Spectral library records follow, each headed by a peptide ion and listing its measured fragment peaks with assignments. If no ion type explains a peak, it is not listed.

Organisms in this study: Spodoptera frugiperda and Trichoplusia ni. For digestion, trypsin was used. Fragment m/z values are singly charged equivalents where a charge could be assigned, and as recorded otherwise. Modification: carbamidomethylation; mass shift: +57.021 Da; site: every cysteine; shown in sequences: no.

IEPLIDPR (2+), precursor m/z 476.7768
[175.119] 5 = y1+
[183.149] 12 = internal-PL-CO
[211.144] 11 = internal-PL
[215.139] 18 = a2+
[243.134] 9 = b2+
[255.145] 3 = y2-NH3+
[272.172] 100 = y2+
[324.230] 3 = internal-PLI
[439.256] 28 = internal-PLID
[500.284] 6 = y4+
[613.369] 8 = y5+
[710.425] 36 = y6+
Chance of being right: 99%

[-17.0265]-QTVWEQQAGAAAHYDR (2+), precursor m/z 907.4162
[159.092] 74 = Imm-W
[175.119] 9 = y1+
[201.123] 7 = internal-TV
[286.153] 6 = internal-VW
[316.131] 21 = internal-WE
[444.187] 9 = internal-WEQ
[453.210] 7 = y3+
[470.242] 23 = a4+
[498.233] 43 = b4+
[590.274] 12 = y4+
[627.282] 12 = b5+
[661.294] 19 = y5+
[732.347] 24 = y6+
[860.407] 90 = y8+
[931.442] 100 = y9+
[1042.475] 13 = y10-NH3+
[1059.499] 72 = y10+
[1170.523] 20 = y11-NH3+
[1187.554] 38 = y11+
[1316.621] 21 = y12+
Chance of being right: 99%

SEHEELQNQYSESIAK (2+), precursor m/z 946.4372
[129.102] 14 = y1-H2O+
[130.087] 10 = y1-NH3+
[136.075] 7 = Imm-Y
[147.113] 34 = y1+
[218.149] 65 = y2+
[267.109] 44 = internal-EH
[331.236] 12 = y3+
[336.131] 38 = b3-H2O+
[354.140] 93 = b3+
[396.149] 9 = internal-EHE
[418.268] 27 = y4+
[483.183] 85 = b4+
[547.316] 8 = y5+
[612.225] 100 = b5+
[634.339] 26 = y6+
[725.311] 55 = b6+
[797.403] 27 = y7+
[853.367] 32 = b7+
[908.446] 9 = y8-NH3+
[925.473] 11 = y8+
[937.931] 14 = precursor-NH3++
[939.413] 11 = a8+
[967.427] 20 = b8+
[1039.505] 43 = y9+
[1095.478] 35 = b9+
[1150.559] 12 = y10-NH3+
[1167.580] 16 = y10+
[1258.554] 12 = b10+
[1280.652] 33 = y11+
[1409.692] 58 = y12+
[1538.721] 33 = y13+
[1544.618] 10 = b13-NH3+
[1675.797] 62 = y14+
Chance of being right: 99%

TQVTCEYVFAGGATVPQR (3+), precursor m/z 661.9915
[120.081] 35 = Imm-F
[136.076] 12 = Imm-Y
[173.128] 2 = internal-VT-CO
[175.119] 7 = y1+
[186.087] 2 = internal-AGG
[191.118] 3 = internal-FA-CO
[201.122] 2 = internal-VT
[212.103] 2 = b2-H2O+
[219.112] 5 = internal-FA
[226.119] 2 = internal-PQ
[230.114] 14 = b2+
[262.085] 2 = internal-TC
[276.136] 2 = internal-FAG
[290.080] 2 = internal-CE
[329.182] 7 = b3+
[333.153] 2 = internal-FAGG
[383.204] 8 = y3-NH3+
[391.127] 2 = internal-TCE
[400.230] 36 = y3+
[453.145] 3 = internal-CEY
[499.299] 10 = y4+
[552.215] 1 = internal-CEYV
[554.189] 3 = internal-TCEY
[600.345] 29 = y5+
[671.377] 5 = y6+
[719.306] 17 = b6+
[728.405] 27 = y7+
[767.418] 3 = y8-H2O+
[785.426] 100 = y8+
[856.465] 41 = y9+
[864.358] 14 = b7-H2O+
[882.368] 26 = b7+
[981.431] 23 = b8+
[1003.536] 35 = y10+
Chance of being right: 99%

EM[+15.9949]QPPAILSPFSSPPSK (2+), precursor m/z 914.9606
[147.113] 4 = y1+
[259.075] 16 = b2-H2O+
[266.152] 6 = internal-PPA
[276.103] 5 = internal-M[+15.9949]Q
[277.086] 7 = b2+
[331.198] 4 = y3+
[379.233] 12 = internal-PPAI
[387.135] 6 = b3-H2O+
[428.251] 37 = y4+
[664.360] 5 = y13++
[846.433] 26 = y8+
[933.468] 29 = y9+
[1046.549] 15 = y10+
[1327.725] 20 = y13+
[1424.782] 100 = y14+
Chance of being right: 99%